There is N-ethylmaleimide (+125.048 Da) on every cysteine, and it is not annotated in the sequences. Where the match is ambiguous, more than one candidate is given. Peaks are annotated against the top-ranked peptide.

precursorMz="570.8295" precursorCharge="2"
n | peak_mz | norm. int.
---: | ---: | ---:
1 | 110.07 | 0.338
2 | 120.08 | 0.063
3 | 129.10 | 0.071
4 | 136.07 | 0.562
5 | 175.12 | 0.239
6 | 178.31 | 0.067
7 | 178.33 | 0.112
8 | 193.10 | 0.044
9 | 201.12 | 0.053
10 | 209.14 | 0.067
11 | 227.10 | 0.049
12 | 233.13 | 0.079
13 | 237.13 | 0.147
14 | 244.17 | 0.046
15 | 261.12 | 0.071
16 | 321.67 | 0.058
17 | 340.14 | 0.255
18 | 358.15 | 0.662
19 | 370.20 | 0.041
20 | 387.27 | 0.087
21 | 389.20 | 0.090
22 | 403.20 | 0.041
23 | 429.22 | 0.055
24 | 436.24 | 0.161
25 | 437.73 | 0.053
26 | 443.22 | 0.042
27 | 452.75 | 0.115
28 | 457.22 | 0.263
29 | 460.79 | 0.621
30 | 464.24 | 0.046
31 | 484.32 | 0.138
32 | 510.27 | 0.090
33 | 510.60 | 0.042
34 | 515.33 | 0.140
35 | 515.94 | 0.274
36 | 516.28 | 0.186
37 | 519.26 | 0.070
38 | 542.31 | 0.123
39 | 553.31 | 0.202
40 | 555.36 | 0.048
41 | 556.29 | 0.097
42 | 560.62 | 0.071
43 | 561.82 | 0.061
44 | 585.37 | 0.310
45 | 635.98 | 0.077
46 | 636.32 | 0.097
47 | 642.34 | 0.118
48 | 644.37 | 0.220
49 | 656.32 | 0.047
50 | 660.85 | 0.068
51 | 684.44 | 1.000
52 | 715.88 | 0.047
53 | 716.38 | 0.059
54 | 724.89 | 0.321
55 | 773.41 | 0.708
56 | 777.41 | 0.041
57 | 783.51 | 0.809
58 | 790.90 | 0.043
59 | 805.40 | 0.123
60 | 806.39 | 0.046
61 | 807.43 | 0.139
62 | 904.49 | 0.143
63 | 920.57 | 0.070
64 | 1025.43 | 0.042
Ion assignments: immonium H 110.07 | immonium Y 136.07 | y1 175.12 | a2 193.10 | internal VT 201.12 | internal HV-CO 209.14 | internal HV 237.13 | b3-H2O 340.14 | b3 358.15 | y3 387.27 | a4 429.22 | b4 457.22 | y8^2 460.79 | y4 484.32 | b5 556.29 | p-H2O^2 561.82 | y5 585.37 | y6 684.44 | y7 783.51 | y8 920.57
Proposed sequence: GYHVVTPLVR
How sure: 0.99
Molecular formula: C53H85N15O13 | Precursor mass error: -0.6 ppm | Backbone bonds with an ion: 7 of 9 | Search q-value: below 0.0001 | Measured neutral mass: 1139.644 Da | Peptide ends: one end was not made by the enzyme | Order not shown by the fragments: G1-Y2, L8-V9

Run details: Species in the dataset: Yarrowia lipolytica and Rhodotorula toruloides. Digestion enzyme: trypsin. Peptide fragmentation: HCD.